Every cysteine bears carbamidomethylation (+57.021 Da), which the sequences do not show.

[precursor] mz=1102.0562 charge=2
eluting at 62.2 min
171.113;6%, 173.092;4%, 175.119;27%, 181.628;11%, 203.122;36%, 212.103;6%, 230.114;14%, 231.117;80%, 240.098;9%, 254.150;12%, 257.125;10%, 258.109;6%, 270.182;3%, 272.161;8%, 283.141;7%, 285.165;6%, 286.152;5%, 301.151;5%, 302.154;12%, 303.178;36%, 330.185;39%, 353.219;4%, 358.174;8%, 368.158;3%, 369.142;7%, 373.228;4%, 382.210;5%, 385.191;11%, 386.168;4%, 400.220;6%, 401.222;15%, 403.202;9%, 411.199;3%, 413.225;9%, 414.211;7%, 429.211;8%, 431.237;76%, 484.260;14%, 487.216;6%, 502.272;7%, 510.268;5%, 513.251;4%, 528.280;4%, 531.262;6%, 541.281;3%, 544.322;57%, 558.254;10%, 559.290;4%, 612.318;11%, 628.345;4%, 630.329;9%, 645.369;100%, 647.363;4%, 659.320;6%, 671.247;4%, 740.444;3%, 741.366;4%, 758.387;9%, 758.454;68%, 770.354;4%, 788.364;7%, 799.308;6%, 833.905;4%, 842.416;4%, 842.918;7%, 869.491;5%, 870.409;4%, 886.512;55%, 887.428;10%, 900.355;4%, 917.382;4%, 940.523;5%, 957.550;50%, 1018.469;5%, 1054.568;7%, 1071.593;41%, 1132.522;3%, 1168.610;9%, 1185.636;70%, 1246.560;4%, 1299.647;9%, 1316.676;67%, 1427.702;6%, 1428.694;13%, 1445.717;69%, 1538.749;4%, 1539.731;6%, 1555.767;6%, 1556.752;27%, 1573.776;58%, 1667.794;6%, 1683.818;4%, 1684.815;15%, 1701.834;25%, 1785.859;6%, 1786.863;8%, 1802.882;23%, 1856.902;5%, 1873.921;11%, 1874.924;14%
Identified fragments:
175.119: y1 +R
303.178: y2 +Q
431.237: y3 +Q
544.322: y4 +L
645.369: y5 +T
758.454: y6 +L
886.512: y7 +Q
957.550: y8 +A
1071.593: y9 +N
1185.636: y10 +N
1316.676: y11 +M
1445.717: y12 +E
1573.776: y13 +Q
1701.834: y14 +Q
1802.882: y15 +T
1873.921: y16 +A
231.117: b2 +VM
330.185: b3 +V
401.222: b4 +A
502.272: b5 +T
630.329: b6 +Q
758.387: b7 +Q
887.428: b8 +E
1018.469: b9 +M
1132.522: b10 +N
1246.560: b11 +N
286.152: y2-17
413.225: y3-18
414.211: y3-17
628.345: y5-17
740.444: y6-18
869.491: y7-17
940.523: y8-17
1054.568: y9-17
1168.610: y10-17
1299.647: y11-17
1427.702: y12-18
1428.694: y12-17
1555.767: y13-18
1556.752: y13-17
1683.818: y14-18
1684.815: y14-17
842.416: y14-18^2
1785.859: y15-17
1856.902: y16-17
484.260: b5-18
612.318: b6-18
741.366: b7-17
870.409: b8-17
203.122: a2
373.228: a4
171.113: internal-VA
173.092: internal-AT
212.103: internal-TQ-18
230.114: internal-TQ
240.098: internal-QE-18
254.150: internal-VAT-18
257.125: internal-QQ
258.109: internal-QE
272.161: internal-VAT
283.141: internal-ATQ-18
301.151: internal-ATQ
302.154: internal-MVA
358.174: internal-TQQ
368.158: internal-QQE-18
386.168: internal-QQE
400.220: internal-VATQ
403.202: internal-MVAT
429.211: internal-ATQQ
487.216: internal-TQQE
842.918: y14-18^2 isotope
1786.863: y15-17 isotope
1874.924: y16 isotope
Sequence: VMVATQQEMNNAQLTLQQR
Match confidence: 99%
Modifications: none | Calculated monoisotopic mass: 2202.0885 Da | Mass error: +4.2 ppm | Backbone bonds with an ion: 17 of 18 | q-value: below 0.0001 | Protein match: NADH dehydrogenase [ubiquinone] 1 beta subcomplex subunit 7 (Ndufb7, G3HD23) | Protein positions: 38-56 | Measured neutral mass: 2202.098 Da | Order not fixed by the main ion series: V1-M2

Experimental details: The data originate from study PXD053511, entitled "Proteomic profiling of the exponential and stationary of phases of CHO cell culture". The sample originates from Cricetulus griseus. Experimental condition: strain: CHO-K1GS (non-antibody producing); material: cell pellet; medium: CD FortiCHO with 4 mM L-glutamine; treatment: cycloheximide before harvest; dose: 100 µg/ml for 5 min; time: 96 h (exponential phase). The protease here was trypsin. Fragmentation was carried out by HCD, with Orbitrap Eclipse as the instrument.